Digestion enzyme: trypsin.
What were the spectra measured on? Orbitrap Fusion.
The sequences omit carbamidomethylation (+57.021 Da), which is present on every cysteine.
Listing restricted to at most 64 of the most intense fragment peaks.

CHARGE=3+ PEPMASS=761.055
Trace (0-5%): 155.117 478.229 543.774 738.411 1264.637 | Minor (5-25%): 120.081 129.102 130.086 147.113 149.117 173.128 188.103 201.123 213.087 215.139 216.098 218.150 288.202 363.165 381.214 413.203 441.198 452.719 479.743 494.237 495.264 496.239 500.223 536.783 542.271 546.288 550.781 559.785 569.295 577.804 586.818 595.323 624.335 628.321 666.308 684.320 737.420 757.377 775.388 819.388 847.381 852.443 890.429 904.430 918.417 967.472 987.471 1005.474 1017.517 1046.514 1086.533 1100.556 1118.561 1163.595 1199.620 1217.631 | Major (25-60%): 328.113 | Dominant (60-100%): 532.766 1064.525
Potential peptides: {"NTFHKFEITVPDDLKDYAK": "very high"}
Monoisotopic mass: 2280.1426 Da
Backbone bonds with an ion: 17 of 18
Peak labels: immonium F 120.081 | y1-18 129.102 | y1-17 130.086 | y1 147.113 | a2 188.103 | y2-17 201.123 | internal PD 213.087 | internal IT 215.139 | b2 216.098 | y2 218.150 | internal PDD 328.113 | b3 363.165 | y3 381.214 | internal TVPD 413.203 | internal PDDL 441.198 | b7(2+) 452.719 | y4-18 478.229 | y4 496.239 | b4 500.223 | y9(2+) 532.766 | internal HKFE 542.271 | b9-18(2+) 550.781 | b9(2+) 559.785 | internal PDDLK 569.295 | y5 624.335 | b5 628.321 | internal PDDLKD 684.320 | y6 737.420 | b6-18 757.377 | b6 775.388 | y7 852.443 | b7 904.430 | y8 967.472 | b8 1017.517 | y9-18 1046.514 | y9 1064.525 | b9-18 1100.556 | b9 1118.561 | y10 1163.595 | b10-18 1199.620 | b10 1217.631 | y11 1264.637